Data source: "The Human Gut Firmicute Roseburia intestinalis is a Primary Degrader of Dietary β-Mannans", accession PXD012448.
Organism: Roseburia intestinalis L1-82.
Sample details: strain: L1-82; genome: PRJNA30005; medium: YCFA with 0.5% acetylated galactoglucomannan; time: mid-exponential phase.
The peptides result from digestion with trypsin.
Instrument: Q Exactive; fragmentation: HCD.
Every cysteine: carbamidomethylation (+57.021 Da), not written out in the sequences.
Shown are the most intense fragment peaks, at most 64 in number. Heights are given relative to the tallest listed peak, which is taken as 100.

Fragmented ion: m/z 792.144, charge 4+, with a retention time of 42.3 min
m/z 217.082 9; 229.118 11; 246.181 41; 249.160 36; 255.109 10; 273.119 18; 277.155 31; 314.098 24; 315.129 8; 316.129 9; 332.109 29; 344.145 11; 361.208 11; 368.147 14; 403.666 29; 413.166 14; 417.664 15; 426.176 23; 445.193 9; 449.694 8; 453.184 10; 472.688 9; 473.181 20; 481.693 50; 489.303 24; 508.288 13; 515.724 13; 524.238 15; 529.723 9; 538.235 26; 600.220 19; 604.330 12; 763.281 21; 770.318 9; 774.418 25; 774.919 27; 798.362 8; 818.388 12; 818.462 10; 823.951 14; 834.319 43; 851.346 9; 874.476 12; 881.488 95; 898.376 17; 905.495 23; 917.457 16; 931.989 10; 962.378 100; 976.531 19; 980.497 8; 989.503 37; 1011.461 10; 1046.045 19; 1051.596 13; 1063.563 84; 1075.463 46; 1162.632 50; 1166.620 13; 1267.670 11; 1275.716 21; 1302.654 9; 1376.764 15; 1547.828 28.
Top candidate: SNNHM(ox)YAQIIDDTVGNTLVSASTLDKDVK
Confidence: 99%
Lower-ranked matches: none found
Calculated monoisotopic mass: 3164.5296 Da
Cleavages seen: 22 of 28
Protein match: Large ribosomal subunit protein uL18 (rplR, C7GCY8)
Location: 36-64
Order not fixed by the main ion series: S1-H4, G15-N16, T23-L24, V28-K29
Annotated peaks: 246.18 -> y2, 361.21 -> y3, 489.30 -> y4, 604.33 -> y5, 818.46 -> y7, 905.50 -> y8, 976.53 -> y9, 1063.56 -> y10, 1162.63 -> y11, 1275.72 -> y12, 1376.76 -> y13, 1547.83 -> y15, 774.42 -> y15(2+), 823.95 -> y16(2+), 874.48 -> y17(2+), 931.99 -> y18(2+), 989.50 -> y19(2+), 1046.05 -> y20(2+), 1166.62 -> y22(2+), 453.18 -> b4, 600.22 -> b5, 763.28 -> b6, 834.32 -> b7, 417.66 -> b7(2+), 962.38 -> b8, 481.69 -> b8(2+), 1075.46 -> b9, 538.24 -> b9(2+), 980.50 -> y19-H2O(2+), 770.32 -> b7-CH4SO, 898.38 -> b8-CH4SO, 472.69 -> b8-H2O(2+), 473.18 -> b8-NH3(2+), 1011.46 -> b9-CH4SO, 529.72 -> b9-NH3(2+), 217.08 -> int(DT), 229.12 -> int(ID), 255.11 -> int(GNT-H2O), 273.12 -> int(GNT), 314.10 -> int(DDT-H2O), 332.11 -> int(DDT), 344.15 -> int(IDD), 445.19 -> int(IDDT), 774.92 -> y15(2+)+i